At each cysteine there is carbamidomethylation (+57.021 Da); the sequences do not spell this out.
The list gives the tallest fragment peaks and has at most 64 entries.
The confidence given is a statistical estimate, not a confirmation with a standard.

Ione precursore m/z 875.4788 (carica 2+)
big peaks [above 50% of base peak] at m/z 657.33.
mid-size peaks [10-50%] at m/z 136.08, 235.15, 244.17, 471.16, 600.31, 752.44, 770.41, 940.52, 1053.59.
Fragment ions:
immonium Y 136.08
a2 235.15
y2 244.17
y6 600.31
y7 657.33
y8 770.41
y10 940.52
y11 1053.59
Hits:
1. YVSAYLLAVLGGNANPK, probable
Calculated monoisotopic mass: 1748.9461 Da
Error: -1.8 ppm
Share of listed intensity explained: 85%
Backbone bonds with an ion: 6 of 16
From protein: Large ribosomal subunit protein P2 (rplp-2.2, Q9U1X9)
Protein positions: 3-19
Protein's organism: Caenorhabditis elegans
Measured neutral mass: 1748.943 Da
Order not fixed by the main ion series: Y1-L6, A8-V9, G12-N15, P16-K17

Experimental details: The sample was prepared from Caenorhabditis elegans. Sample conditions: material: whole animals, neuronal proteins labelled by TurboID; genotype: pan-neuronal pkc-1(A160E) gain of function; pan-neuronal TurboID; time: young adult; extract: streptavidin-enriched proteins, total peptides. Proteins were subjected to digestion with trypsin. Note that the data were acquired on Q Exactive HF with HCD fragmentation.